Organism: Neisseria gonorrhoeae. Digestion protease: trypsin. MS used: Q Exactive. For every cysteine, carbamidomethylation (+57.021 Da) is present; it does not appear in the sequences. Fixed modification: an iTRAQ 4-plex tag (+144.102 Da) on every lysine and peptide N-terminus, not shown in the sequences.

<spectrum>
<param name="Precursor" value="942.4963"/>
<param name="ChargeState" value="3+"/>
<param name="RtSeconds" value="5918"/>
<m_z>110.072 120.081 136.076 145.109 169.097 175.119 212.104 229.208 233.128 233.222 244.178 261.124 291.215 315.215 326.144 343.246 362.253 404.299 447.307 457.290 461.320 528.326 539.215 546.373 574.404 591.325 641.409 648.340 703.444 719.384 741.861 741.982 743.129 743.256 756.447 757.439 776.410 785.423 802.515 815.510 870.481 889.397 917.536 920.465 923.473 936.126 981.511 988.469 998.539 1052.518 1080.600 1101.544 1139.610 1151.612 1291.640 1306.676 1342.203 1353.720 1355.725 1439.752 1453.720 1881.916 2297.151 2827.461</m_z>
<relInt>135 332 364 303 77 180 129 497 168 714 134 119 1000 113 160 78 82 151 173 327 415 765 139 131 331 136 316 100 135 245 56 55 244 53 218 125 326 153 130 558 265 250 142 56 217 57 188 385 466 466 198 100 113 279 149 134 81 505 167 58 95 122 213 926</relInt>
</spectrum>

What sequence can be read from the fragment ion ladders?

Precursor m/z 942.4963 at 3+ works out to 2824.467 Da neutral mass.

y series, reading in from the C-terminus, initial value water plus a proton (19.018):
y1 291.215: +272.197 = K(+144.10)
y2 404.299: +113.084 = L/I
y3 461.320: +57.021 = G
y4 574.404: +113.084 = L/I
y5 703.444: +129.040 = E
y6 802.515: +99.071 = V
y7 917.536: +115.021 = D
y8 1080.600: +163.064 = Y
y? 1355.725: +275.125 = tentatively F + Q, order unknown
Last y -> MH+ (whole peptide): 1469.75 = an unresolved gap

b series, reading in from the N-terminus, initial value a proton (1.007):
b1 244.178: +243.171 = V with the terminal +144.10
b2 343.246: +99.068 = V
b3 457.290: +114.044 = N
b4 528.326: +71.036 = A
b5 641.409: +113.083 = L/I
b7 870.481: +229.072 = tentatively D + N, order unknown
b8 998.539: +128.058 = Q

Between the cleavages of b 998.539 and y 1355.725, by the precursor mass: 472.22 = an unresolved gap

What the steps support is VVNAL{229.072}Q{472.22}{275.125}YDVELGLK; they leave the rest open. Read L as L or I.

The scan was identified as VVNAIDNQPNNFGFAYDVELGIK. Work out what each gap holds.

229.072 = DN (calculated 229.070)
472.22 = PNNF (calculated 472.207)
275.125 = GFA (calculated 275.127)
The peptide's calculated mass is 2824.464 Da.

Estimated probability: 0.99
Ion assignments: 291.215 = y1, 404.299 = y2, 461.320 = y3, 574.404 = y4, 703.444 = y5, 802.515 = y6, 917.536 = y7, 1080.600 = y8, 1355.725 = y11, 244.178 = b1, 343.246 = b2, 457.290 = b3, 528.326 = b4, 641.409 = b5, 870.481 = b7, 998.539 = b8, 981.511 = b8-NH3, 1453.720 = b12-NH3, 212.104 = int(PN), 326.144 = int(PNN), 120.081 = immonium F, 136.076 = immonium Y, 145.109 = tag ion